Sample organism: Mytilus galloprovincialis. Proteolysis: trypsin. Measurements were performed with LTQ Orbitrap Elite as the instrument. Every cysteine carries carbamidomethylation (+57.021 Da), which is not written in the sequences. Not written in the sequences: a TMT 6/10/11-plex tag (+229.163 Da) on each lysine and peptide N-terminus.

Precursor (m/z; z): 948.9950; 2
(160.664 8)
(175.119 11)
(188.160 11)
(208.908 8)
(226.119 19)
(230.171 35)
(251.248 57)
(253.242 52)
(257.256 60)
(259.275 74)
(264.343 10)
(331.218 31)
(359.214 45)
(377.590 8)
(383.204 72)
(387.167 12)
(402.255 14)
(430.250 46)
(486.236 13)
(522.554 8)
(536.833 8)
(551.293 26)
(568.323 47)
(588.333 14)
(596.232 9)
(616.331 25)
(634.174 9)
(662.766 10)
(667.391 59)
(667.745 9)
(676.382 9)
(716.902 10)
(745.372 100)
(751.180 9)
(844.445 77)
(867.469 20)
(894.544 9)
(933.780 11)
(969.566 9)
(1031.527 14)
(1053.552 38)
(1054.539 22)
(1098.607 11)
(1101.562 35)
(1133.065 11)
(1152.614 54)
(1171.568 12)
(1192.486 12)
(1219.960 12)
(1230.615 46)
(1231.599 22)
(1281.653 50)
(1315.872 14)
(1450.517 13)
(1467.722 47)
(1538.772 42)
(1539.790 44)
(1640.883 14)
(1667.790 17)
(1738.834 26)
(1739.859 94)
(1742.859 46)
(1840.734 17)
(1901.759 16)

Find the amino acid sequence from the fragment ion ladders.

Precursor m/z = 948.9950, charge = 2+, neutral mass = 1895.975 Da.

y series (read from the C-terminus; start 19.018, water plus a proton):
y1 175.119: +156.101 = R
y? 568.323: +393.204 = a stretch of undetermined residues
y? 667.391: +99.068 = V
y? 867.469: +200.078 = a gap (could be A + E, in either order)
y? 1053.552: +186.083 = W
y? 1152.614: +99.062 = V
y? 1281.653: +129.039 = E
y? 1467.722: +186.069 = W
y? 1538.772: +71.050 = A
What remains between the final y ion and the whole peptide (MH+)? 358.21 = E with the terminal +229.16

With a proton (1.007) as the starting point, the b ladder from the N-terminus reads:
b1 359.214: +358.207 = E with the terminal +229.16
b2 430.250: +71.036 = A
b3 616.331: +186.081 = W
b4 745.372: +129.041 = E
b5 844.445: +99.073 = V
b7 1101.562: +257.117 = a gap (could be A + W, or E + Q, in either order)
b8 1230.615: +129.053 = E

Across the two ladders, b 1101.562 to the complement of y 867.469: 71.04 = A

That gives EAWEVWAEV{393.204}R; these steps do not settle the rest.

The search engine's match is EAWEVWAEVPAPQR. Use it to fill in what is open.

393.204 Da is PAPQ, whose residues add up to 393.201.
Its calculated mass is 1895.973 Da, and the precursor gives 1895.975.

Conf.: 99%
Matched peaks:
y1 175.119
int(PQ) 226.119
tag ion 230.171
a1 331.218
b1 359.214
y3-17 383.204
int(AWE) 387.167
a2 402.255
b2 430.250
int(AWEV) 486.236
y5-17 551.293
y5 568.323
a3 588.333
b3 616.331
y6 667.391
b4 745.372
b5 844.445
y8 867.469
y9 1053.552
b7 1101.562
y10 1152.614
b8 1230.615
y11 1281.653
y12 1467.722
y13 1538.772